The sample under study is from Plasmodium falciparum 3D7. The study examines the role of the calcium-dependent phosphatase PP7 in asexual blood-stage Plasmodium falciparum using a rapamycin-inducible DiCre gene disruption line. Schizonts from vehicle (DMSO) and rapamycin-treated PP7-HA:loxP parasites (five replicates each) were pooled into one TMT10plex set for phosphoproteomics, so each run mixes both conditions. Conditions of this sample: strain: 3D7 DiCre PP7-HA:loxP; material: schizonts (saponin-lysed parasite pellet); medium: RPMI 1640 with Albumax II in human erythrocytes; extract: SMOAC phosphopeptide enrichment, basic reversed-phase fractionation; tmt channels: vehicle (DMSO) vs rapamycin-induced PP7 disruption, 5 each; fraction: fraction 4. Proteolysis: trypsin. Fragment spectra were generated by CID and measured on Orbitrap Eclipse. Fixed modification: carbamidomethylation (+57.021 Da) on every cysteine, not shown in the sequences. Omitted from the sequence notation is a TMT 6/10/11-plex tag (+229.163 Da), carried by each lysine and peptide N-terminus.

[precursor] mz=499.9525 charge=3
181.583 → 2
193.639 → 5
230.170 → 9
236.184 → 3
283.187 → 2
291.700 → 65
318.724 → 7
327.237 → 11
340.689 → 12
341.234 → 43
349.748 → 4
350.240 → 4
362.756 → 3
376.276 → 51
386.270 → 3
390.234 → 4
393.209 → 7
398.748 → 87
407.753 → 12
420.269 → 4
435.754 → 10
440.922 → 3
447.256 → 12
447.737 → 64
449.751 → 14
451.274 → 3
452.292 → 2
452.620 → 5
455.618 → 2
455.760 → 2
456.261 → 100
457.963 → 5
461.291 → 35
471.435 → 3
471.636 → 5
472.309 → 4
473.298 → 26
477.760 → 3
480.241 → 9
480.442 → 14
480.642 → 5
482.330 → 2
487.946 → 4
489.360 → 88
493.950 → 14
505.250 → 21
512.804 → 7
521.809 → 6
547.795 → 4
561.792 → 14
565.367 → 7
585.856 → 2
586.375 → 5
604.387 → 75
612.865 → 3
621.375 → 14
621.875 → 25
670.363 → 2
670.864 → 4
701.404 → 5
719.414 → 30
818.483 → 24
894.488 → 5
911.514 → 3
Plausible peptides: {"RIT(ph)VDDIK": "almost certain, 99%"}
Modifications: phosphorylation on T3
Share of listed intensity explained: 71%
Protein match: Uncharacterized protein (PF3D7_1016000, Q8IJN6)
Taxon: Plasmodium falciparum
Residues the ladder does not order: I2-T3
Fragment ions: 376.276 -> y1, 489.360 -> y2, 604.387 -> y3, 719.414 -> y4, 818.483 -> y5, 386.270 -> b1, 193.639 -> b1++, 340.689 -> b3++, 447.737 -> b5++, 505.250 -> b6++, 561.792 -> b7++, 586.375 -> y3-H2O, 701.404 -> y4-H2O, 482.330 -> b2-NH3, 291.700 -> b3-H3PO4++, 341.234 -> b4-H3PO4++, 398.748 -> b5-H3PO4++, 911.514 -> b6-H3PO4, 456.261 -> b6-H3PO4++, 512.804 -> b7-H3PO4++, 493.950 -> prec-H2O+++, 230.170 -> cleaved tag